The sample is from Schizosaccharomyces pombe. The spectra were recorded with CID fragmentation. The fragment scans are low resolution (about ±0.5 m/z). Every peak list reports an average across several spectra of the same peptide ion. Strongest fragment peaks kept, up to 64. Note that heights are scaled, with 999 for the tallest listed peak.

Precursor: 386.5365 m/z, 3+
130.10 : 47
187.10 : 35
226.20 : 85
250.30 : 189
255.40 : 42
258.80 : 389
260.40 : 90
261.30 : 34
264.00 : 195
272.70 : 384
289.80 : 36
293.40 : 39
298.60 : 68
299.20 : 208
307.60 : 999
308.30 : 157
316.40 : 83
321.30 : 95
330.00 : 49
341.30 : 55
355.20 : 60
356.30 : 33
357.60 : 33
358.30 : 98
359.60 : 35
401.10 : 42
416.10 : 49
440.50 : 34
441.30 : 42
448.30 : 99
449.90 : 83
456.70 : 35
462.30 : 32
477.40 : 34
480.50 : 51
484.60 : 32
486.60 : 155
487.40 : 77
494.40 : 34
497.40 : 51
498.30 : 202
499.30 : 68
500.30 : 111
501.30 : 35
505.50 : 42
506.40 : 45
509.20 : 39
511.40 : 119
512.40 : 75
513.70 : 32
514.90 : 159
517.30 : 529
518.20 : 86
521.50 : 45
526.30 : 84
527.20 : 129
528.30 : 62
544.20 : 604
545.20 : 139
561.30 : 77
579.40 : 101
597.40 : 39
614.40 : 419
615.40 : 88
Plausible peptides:
1. KNDWPQELK 99%
Modified residues: none
Molecular formula: C52H80N14O16
Calculated mass: 1156.5877 Da
Share of listed intensity explained: 49%
Protein match: Aconitate hydratase, mitochondrial (SPAC24C9.06c, O13966)
Organism: Schizosaccharomyces pombe
Order not fixed by the main ion series: K1-D3, Q6-E7, L8-K9
Peak annotations:
mz,ion
307.60,y5^2
544.20,b4
517.30,y4
614.40,y5
272.70,b4^2
545.20,b4 M+1
358.30,b3
321.30,b5^2
260.40,y2
615.40,y5 M+1
518.20,y4 M+1
226.20,b2-NH3
526.30,b4-H2O
449.90,b7^2